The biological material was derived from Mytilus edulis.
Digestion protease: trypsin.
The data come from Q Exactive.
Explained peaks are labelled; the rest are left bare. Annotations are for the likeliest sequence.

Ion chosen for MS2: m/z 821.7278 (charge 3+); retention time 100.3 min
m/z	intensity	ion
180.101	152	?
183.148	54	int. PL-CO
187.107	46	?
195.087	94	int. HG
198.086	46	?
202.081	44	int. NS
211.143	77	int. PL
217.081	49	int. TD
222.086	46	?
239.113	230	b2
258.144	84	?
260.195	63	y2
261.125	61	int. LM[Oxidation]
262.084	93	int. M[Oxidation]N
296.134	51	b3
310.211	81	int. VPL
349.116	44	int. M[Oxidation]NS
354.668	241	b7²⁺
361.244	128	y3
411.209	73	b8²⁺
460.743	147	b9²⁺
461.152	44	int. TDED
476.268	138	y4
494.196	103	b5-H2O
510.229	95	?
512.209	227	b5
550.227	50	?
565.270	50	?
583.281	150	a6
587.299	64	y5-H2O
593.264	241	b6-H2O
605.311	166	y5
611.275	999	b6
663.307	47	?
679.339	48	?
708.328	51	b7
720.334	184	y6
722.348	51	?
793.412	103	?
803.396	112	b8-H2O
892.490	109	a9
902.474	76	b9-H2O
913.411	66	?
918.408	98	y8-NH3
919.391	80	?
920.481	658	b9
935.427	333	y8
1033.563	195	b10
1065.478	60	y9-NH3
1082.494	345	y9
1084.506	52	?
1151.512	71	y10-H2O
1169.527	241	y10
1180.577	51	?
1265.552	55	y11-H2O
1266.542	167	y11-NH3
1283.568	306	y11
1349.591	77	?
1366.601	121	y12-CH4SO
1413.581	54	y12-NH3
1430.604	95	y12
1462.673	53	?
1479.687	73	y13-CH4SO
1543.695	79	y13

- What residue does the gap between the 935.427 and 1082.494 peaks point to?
  The step is 147.067; phenylalanine (F) has residue mass 147.068 and matches it.

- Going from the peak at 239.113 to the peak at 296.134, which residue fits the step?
  Delta = 57.021; match: glycine (G) (residue mass 57.021).

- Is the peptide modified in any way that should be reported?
  Yes, it bears oxidation on M11.

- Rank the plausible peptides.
  1) THGTDVPLVLM[Oxidation]NSFNTDEDTLK [99%]

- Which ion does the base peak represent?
  m/z 611.275 = b6; the first 6 residues (THGTDV), charge 1+.

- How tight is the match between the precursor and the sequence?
  Calculation gives m/z 821.7284, hence an error of -0.8 ppm.